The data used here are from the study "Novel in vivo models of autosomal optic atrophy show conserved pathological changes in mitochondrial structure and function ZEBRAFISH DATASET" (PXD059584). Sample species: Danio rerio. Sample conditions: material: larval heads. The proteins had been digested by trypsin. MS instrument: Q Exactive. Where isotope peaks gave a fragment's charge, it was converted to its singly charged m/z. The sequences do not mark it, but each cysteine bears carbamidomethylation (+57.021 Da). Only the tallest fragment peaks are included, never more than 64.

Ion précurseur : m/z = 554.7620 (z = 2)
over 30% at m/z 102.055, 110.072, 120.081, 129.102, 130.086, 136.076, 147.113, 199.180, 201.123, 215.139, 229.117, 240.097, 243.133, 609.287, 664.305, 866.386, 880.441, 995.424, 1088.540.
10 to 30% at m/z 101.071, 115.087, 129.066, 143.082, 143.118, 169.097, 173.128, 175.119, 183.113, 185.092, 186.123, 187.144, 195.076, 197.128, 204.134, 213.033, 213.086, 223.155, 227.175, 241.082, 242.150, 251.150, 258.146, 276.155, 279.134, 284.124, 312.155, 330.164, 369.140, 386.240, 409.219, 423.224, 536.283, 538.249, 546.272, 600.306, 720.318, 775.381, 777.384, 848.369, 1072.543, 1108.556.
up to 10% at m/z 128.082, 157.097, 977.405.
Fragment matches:
y1: 147.113
y2: 276.155
y3: 423.224
y4: 538.249
y5: 609.287
y7: 866.386
y8: 995.424
b2: 243.133
y1-H2O: 129.102
y1-NH3: 130.086
y2-H2O: 258.146
y6-NH3: 720.318
y7-H2O: 848.369
a2: 215.139
Q immonium: 101.071
E immonium: 102.055
F immonium: 120.081
Leading candidate: IEEQADFEK [secure, 99%]
Precursor mass error: +0.9 ppm
Bonds covered: 7 of 8
Precursor neutral mass: 1107.509 Da
Order not fixed by the main ion series: E3-Q4